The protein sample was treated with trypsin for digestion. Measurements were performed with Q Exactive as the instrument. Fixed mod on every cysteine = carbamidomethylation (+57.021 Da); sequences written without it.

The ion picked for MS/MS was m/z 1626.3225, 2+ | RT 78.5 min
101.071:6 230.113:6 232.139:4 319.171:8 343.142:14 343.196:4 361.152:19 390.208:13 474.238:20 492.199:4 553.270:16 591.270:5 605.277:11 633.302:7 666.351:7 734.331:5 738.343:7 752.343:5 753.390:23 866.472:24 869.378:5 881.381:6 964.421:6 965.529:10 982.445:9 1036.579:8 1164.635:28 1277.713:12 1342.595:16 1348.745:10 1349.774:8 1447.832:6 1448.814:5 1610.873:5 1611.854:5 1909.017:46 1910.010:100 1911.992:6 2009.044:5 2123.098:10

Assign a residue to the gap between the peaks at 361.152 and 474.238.
The gap comes to 113.086. The residue that fits is leucine or isoleucine (L/I), residue mass 113.084.

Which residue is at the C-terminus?
Arginine, R.

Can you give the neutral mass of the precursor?
3250.630 Da, where the mass equals 2 times (m/z − 1.00728).

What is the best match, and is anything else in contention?
MTQIMFETFNVPAMYVAIQAVLSLYASGR
Chance of being right: 99%

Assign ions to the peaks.
ion	m/z
immonium Q	101.071
internal TQ	230.113
y2	232.139
y3	319.171
b3-H2O	343.142
internal TQI	343.196
b3	361.152
y4	390.208
b4	474.238
y5	553.270
b5	605.277
internal PAMYVA	633.302
y6	666.351
b6-H2O	734.331
b6	752.343
y7	753.390
y8	866.472
b7	881.381
b8-H2O	964.421
y9	965.529
b8	982.445
y10	1036.579
y11	1164.635
y12	1277.713
b11	1342.595
y13	1348.745
y14	1447.832
y15	1610.873
y18	1910.010
y19	2009.044
y20	2123.098

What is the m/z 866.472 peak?
m/z 866.472 represents y8, namely the last 8 residues (LSLYASGR), charge 1+.

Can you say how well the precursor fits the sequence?
Calculated m/z 1626.3187 implies an error of +2.3 ppm.

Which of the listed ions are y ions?
y2, y3, y4, y5, y6, y7, y8, y9, y10, y11, y12, y13, y14, y15, y18, y19 and y20.